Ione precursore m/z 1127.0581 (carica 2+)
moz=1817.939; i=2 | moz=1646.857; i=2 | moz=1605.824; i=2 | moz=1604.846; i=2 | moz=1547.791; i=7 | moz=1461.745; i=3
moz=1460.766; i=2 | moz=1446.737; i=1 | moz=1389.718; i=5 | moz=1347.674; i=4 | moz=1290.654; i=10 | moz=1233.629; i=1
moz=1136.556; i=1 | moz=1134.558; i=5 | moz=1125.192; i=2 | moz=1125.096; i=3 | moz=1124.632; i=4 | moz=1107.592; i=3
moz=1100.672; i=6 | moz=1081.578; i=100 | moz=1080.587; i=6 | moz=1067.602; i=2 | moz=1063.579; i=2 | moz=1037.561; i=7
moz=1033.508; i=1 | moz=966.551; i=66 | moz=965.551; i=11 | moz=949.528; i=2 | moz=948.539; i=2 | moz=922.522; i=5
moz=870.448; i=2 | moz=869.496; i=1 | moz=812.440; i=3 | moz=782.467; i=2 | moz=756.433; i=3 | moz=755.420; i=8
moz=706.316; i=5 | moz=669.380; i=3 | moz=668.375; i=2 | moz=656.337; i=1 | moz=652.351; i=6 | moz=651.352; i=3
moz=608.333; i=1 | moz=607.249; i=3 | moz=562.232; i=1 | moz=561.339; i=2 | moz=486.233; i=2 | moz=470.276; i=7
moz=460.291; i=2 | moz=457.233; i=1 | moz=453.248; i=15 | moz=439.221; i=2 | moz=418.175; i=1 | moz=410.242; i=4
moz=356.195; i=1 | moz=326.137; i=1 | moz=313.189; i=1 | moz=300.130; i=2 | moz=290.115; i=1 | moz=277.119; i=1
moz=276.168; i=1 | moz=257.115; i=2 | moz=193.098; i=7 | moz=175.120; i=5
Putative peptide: [+57.0215]-YSQGNVSAVGVTYDGHTALTR (prob. 75%); none of these (prob. 25%)
Precursor neutral mass: 2252.102 Da
Matched peaks:
moz=1817.939; i=2; ann=y18 | moz=1646.857; i=2; ann=y16 | moz=1605.824; i=2; ann=? | moz=1604.846; i=2; ann=? | moz=1547.791; i=7; ann=y15 | moz=1461.745; i=3; ann=?
moz=1460.766; i=2; ann=y14 | moz=1446.737; i=1; ann=? | moz=1389.718; i=5; ann=y13 | moz=1347.674; i=4; ann=? | moz=1290.654; i=10; ann=y12 | moz=1233.629; i=1; ann=y11
moz=1136.556; i=1; ann=? | moz=1134.558; i=5; ann=y10 | moz=1125.192; i=2; ann=? | moz=1125.096; i=3; ann=? | moz=1124.632; i=4; ann=? | moz=1107.592; i=3; ann=?
moz=1100.672; i=6; ann=? | moz=1081.578; i=100; ann=? | moz=1080.587; i=6; ann=? | moz=1067.602; i=2; ann=? | moz=1063.579; i=2; ann=? | moz=1037.561; i=7; ann=?
moz=1033.508; i=1; ann=y9 | moz=966.551; i=66; ann=? | moz=965.551; i=11; ann=? | moz=949.528; i=2; ann=? | moz=948.539; i=2; ann=? | moz=922.522; i=5; ann=?
moz=870.448; i=2; ann=y8 | moz=869.496; i=1; ann=? | moz=812.440; i=3; ann=? | moz=782.467; i=2; ann=? | moz=756.433; i=3; ann=? | moz=755.420; i=8; ann=y7
moz=706.316; i=5; ann=b6 | moz=669.380; i=3; ann=? | moz=668.375; i=2; ann=? | moz=656.337; i=1; ann=? | moz=652.351; i=6; ann=? | moz=651.352; i=3; ann=?
moz=608.333; i=1; ann=? | moz=607.249; i=3; ann=b5 | moz=562.232; i=1; ann=? | moz=561.339; i=2; ann=y5 | moz=486.233; i=2; ann=? | moz=470.276; i=7; ann=?
moz=460.291; i=2; ann=y4 | moz=457.233; i=1; ann=? | moz=453.248; i=15; ann=? | moz=439.221; i=2; ann=? | moz=418.175; i=1; ann=b3-H2O | moz=410.242; i=4; ann=?
moz=356.195; i=1; ann=? | moz=326.137; i=1; ann=? | moz=313.189; i=1; ann=? | moz=300.130; i=2; ann=? | moz=290.115; i=1; ann=b2-H2O | moz=277.119; i=1; ann=?
moz=276.168; i=1; ann=y2 | moz=257.115; i=2; ann=? | moz=193.098; i=7; ann=a1 | moz=175.120; i=5; ann=y1

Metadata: Digest: trypsin. The measurements used Q Exactive as the mass spectrometer and HCD for fragmentation.